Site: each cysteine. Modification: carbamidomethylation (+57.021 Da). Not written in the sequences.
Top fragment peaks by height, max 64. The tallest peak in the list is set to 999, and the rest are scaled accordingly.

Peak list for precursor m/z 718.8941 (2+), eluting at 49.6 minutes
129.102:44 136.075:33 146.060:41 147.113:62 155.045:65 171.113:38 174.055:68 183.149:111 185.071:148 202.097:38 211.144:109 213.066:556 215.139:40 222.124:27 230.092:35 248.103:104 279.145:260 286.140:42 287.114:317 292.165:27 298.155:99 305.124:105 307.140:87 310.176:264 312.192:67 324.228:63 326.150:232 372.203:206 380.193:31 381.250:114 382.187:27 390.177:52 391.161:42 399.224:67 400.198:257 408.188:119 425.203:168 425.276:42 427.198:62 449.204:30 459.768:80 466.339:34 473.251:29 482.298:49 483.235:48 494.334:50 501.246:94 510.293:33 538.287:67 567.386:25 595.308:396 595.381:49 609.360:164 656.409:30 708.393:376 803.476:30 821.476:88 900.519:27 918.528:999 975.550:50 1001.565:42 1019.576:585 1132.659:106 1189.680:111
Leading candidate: GW[Trp->Kynurenin]GITPIIGIDYK, 0.90
Modified residues: oxidation to kynurenine on W2
Chemical formula: C68H105N15O19
Theoretical neutral mass: 1435.7711 Da
Precursor error: +1.8 ppm
Bonds covered: 11 of 12
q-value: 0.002
Marked peaks:
ion	m/z
y8	918.528
y9	1019.576
y5	595.308
y6	708.393
b3-H2O	287.114
y2	310.176
b4-H2O	400.198
y3	425.203
internal PIIGID	609.360
internal PIIG	381.250
y11	1189.680
internal PI-CO	183.149
internal PI	211.144
y10	1132.659
b3	305.124
b2	248.103
b5-H2O	501.246
y7	821.476
y8++	459.768
internal IGID	399.224
internal ITP	312.192
y4	538.287
internal PII	324.228
y1	147.113
internal PIIGI	494.334
y1-H2O	129.102
internal GID	286.140
y9-H2O	1001.565
internal ITPI	425.276
internal IT	215.139
internal GI	171.113
b2-H2O	230.092
y9++	510.293
imm(Y)	136.075
internal GIDY	449.204
y8-H2O	900.519
y2-H2O	292.165

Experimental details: This sample is of Prevotella intermedia ATCC 25611 = DSM 20706 origin. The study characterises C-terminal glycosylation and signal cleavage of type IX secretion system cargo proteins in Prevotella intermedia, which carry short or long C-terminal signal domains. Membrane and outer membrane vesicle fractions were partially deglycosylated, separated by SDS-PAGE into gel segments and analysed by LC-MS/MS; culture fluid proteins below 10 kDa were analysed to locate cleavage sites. The proteins were cleaved with trypsin. Mass spectrometer used: Orbitrap Fusion Lumos.